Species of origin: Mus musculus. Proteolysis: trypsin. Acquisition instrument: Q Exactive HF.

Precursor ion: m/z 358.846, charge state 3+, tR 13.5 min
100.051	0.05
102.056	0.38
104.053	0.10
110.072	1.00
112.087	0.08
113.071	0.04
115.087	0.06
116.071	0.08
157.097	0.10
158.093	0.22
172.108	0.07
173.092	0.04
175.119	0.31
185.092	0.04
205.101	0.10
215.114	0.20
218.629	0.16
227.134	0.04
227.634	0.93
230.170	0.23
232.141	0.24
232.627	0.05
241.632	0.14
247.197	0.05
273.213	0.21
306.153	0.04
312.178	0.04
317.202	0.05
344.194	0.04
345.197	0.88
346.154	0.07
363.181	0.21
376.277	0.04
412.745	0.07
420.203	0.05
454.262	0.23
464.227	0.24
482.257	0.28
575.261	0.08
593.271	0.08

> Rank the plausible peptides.
[TMT6plex]-DHETMGR 99%

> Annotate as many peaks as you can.
imm E 102.056, imm M 104.053, imm H 110.072, imm R-17 112.087, y1-17 158.093, y1 175.119, y2-17 215.114, tag ion 230.170, y2 232.141, b2-18^2+ 232.627, b2^2+ 241.632, b3^2+ 306.153, a1 317.202, b1 345.197, y3-17 346.154, y3 363.181, a2 454.262, y4 464.227, b2 482.257, y5-18 575.261, y5 593.271

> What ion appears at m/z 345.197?
m/z 345.197 is due to b1, that is, the first residue (D), charge 1+.

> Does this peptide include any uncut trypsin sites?
Zero.

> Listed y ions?
y1, y2, y3, y4 and y5.

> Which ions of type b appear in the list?
b1, b2 and b3.